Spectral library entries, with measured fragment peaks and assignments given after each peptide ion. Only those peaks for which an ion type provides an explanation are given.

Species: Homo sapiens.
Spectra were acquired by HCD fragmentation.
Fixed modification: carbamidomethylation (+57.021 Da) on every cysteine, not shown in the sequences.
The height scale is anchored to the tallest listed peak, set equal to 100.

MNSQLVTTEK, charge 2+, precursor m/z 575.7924
104.0531,100% <imm M> | 905.4949,45% <y8> | 86.0969,40% <imm L/I> | 478.2502,37% <y4> | 246.0904,33% <b2> | 129.1022,32% <y1-H2O> | 690.4061,30% <y6> | 84.0813,23% <imm K-NH3> | 147.1127,22% <y1> | 1019.5318,17% <y9> |
333.1213,16% <b3> | 229.0642,16% <b2-NH3> | 377.2032,15% <y3> | 130.0863,15% <y1-NH3> | 216.0974,14% <internal SQ> | 101.0711,10% <imm Q> | 818.4636,10% <y7> | 84.0451,10% <imm E-H2O> | 801.4336,9% <y7-NH3> | 444.1588,9% <b4-NH3> |
258.1450,8% <y2-H2O> | 102.0555,8% <imm E> | 276.1574,7% <y2> | 501.2654,6% <y9-H2O²⁺> | 330.1410,6% <internal NSQ> | 1002.5117,6% <y9-NH3> | 201.1236,4% <internal VT> | 329.1829,3% <internal SQL> | 316.0956,3% <b3-NH3>
ID confidence: 99%

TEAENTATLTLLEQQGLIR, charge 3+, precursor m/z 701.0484
843.4745,100% <y7> | 175.1205,76% <y1> | 458.3116,64% <y4> | 956.5584,63% <y8> | 231.0995,61% <b2> | 288.2048,52% <y2> | 714.4319,50% <y6> | 586.3719,32% <y5> | 1014.4882,31% <b10-H2O> | 203.1041,28% <a2> |
1069.6488,21% <y9> | 826.4545,15% <y7-NH3> | 401.2897,15% <y3>
ID confidence: 99%

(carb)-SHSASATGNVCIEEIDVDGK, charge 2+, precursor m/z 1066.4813
319.1611,100% <y3> | 204.1343,94% <y2> | 533.2559,87% <y5> | 355.1360,87% <b3> | 268.1042,84% <b2> | 408.1623,71% <b4-H2O> | 225.0981,66% <internal HS> | 250.0935,62% <b2-H2O> | 904.4241,56% <y8> | 418.2296,51% <y4> |
646.3406,51% <y6> | 426.1734,51% <b4> | 513.2047,50% <b5> | 495.1949,45% <b5-H2O> | 775.3827,42% <y7> | 1177.5382,40% <y10> | 856.3542,37% <b9> | 1447.6715,37% <y13> | 1548.7156,34% <y14> | 566.2313,33% <b6-H2O> |
129.1023,31% <y1-H2O> | 955.4230,31% <b10> | 337.1255,30% <b3-H2O> | 1706.7882,27% <y16> | 1017.5033,26% <y9> | 1864.8453,24% <y18> | 327.1417,24% <a3> | 1115.4545,23% <b11> | 1619.7585,23% <y15> | 532.2064,22% <internal CIEE>
ID confidence: 99%